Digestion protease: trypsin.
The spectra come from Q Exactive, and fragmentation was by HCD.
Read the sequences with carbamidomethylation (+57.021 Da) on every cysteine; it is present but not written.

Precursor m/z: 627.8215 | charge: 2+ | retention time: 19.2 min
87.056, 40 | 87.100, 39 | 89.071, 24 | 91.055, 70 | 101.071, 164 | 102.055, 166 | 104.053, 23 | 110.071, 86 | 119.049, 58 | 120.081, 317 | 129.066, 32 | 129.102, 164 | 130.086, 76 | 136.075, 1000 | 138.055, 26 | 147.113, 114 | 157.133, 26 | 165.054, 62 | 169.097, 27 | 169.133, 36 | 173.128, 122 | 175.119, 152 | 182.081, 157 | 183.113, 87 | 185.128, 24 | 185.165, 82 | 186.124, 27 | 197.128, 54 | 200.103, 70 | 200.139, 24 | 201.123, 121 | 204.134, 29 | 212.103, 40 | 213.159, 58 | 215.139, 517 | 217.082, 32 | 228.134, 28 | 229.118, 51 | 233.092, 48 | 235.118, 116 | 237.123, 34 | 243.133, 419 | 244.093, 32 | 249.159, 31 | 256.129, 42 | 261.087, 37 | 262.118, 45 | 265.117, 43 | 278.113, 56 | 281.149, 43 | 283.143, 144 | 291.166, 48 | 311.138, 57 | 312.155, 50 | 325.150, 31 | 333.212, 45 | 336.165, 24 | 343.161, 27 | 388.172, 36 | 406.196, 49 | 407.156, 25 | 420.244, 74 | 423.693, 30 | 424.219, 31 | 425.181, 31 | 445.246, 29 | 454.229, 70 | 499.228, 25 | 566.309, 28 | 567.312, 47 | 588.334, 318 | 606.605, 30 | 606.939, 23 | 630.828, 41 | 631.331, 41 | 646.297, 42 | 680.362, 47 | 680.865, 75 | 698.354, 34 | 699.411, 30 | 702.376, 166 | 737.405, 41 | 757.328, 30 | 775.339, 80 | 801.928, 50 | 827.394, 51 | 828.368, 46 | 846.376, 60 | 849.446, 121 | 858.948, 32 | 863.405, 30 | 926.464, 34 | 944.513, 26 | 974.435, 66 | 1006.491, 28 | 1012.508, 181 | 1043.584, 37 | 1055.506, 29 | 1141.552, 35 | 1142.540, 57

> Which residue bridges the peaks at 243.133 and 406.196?
The spacing of 163.063 matches tyrosine (Y), whose residue mass is 163.063.

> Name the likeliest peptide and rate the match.
LEYFNPASSVK, probability 99%

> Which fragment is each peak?
y1 (147.11) | y3 (333.21) | y4 (420.24) | y6 (588.33) | y7 (702.38) | y8 (849.45) | y9 (1012.51) | y10 (1141.55) | b2 (243.13) | b3 (406.20) | y1-H2O (129.10) | y1-NH3 (130.09) | a2 (215.14) | int. PA (169.10) | int. NP (212.10) | int. PAS (256.13) | int. FN (262.12) | int. YF-CO (283.14) | int. YF (311.14) | int. PASS (343.16) | int. YFN (425.18) | imm(N) (87.06) | imm(E) (102.06) | imm(F) (120.08) | imm(Y) (136.08)

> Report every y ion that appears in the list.
y1, y3, y4, y6, y7, y8, y9 and y10.

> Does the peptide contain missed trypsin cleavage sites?
None.

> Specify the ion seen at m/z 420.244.
The peak at m/z 420.244 comes from y4, that is, the last 4 residues (SSVK), charge 1+.

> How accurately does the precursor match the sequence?
Calculated m/z 627.8219 implies an error of -0.6 ppm.